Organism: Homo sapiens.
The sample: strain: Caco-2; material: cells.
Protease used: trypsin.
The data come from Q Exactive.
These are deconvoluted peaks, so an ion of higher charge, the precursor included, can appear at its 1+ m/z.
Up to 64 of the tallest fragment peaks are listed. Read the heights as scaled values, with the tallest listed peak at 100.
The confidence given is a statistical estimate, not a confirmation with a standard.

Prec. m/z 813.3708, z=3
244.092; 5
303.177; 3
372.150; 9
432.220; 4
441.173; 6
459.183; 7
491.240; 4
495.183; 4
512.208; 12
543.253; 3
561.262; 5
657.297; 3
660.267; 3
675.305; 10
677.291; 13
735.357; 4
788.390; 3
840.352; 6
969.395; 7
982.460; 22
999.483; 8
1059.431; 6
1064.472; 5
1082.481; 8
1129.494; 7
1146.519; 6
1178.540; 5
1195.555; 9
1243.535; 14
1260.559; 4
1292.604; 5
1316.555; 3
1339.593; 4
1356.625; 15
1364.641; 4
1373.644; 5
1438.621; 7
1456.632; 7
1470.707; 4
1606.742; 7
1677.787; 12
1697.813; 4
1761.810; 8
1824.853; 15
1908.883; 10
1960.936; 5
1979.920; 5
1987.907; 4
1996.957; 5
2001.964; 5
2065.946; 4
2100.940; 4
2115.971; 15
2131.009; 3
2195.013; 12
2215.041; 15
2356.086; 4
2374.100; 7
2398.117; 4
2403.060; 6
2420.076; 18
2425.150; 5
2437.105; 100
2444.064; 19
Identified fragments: none made
Peptide call: no confident match